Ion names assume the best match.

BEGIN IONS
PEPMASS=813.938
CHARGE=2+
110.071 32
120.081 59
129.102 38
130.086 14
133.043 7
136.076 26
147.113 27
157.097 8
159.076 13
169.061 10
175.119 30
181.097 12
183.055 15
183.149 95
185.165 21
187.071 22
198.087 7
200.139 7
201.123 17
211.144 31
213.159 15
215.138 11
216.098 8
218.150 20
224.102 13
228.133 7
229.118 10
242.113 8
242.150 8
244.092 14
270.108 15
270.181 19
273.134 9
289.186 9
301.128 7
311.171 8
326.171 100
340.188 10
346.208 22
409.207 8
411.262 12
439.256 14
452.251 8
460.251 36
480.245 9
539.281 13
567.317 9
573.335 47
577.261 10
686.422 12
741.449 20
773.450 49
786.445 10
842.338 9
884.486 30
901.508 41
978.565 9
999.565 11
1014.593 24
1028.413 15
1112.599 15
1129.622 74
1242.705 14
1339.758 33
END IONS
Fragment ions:
| m/z | ion |
|---|---|
| 326.171 | int(PID) |
| 183.149 | int(PI-CO) |
| 1129.622 | y11 |
| 773.450 | y8 |
| 573.335 | y6 |
| 901.508 | y9 |
| 129.102 | y1-H2O |
| 460.251 | y5 |
| 1339.758 | y13 |
| 211.144 | int(PI) |
| 884.486 | y9-NH3 |
| 147.113 | y1 |
| 1014.593 | y10 |
| 187.071 | b2 |
| 346.208 | y4 |
| 218.150 | y2 |
| 201.123 | y2-NH3 |
| 270.108 | b3-H2O |
| 1112.599 | y11-NH3 |
| 1242.705 | y12 |
| 439.256 | int(PIDI) |
| 130.086 | y1-NH3 |
| 159.076 | a2 |
| 686.422 | y7 |
| 229.118 | int(ID) |
| 169.061 | b2-H2O |
| 289.186 | y3 |
| 567.317 | int(PIDIQ) |
| 480.245 | b5-H2O |
| 242.150 | int(IQ) |
| 216.098 | int(QS) |
| 228.133 | int(LN) |
| 198.087 | int(QS-H2O) |
| 200.139 | y2-H2O |
Top candidate: EGTPIDIQSILNGAAK
Confidence: 0.99
Competing matches: n/a
Molecular formula: C70H119N19O25 | Calculated mass: 1625.8625 Da | Share of listed intensity explained: 66% | Bonds covered: 14 of 15 | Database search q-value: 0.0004 | Order not shown by the fragments: E1-G2

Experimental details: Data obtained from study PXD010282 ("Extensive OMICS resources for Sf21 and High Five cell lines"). The study covers Spodoptera frugiperda and Trichoplusia ni. Experimental condition: strain: Sf21; material: cells; extract: tryptic peptides, high pH reversed-phase prefractionated; method: MaxQuant Andromeda peak list, HCD FTMS. Peptides were generated by digestion with trypsin. Charge deconvolution was applied to those fragments whose charge was readable.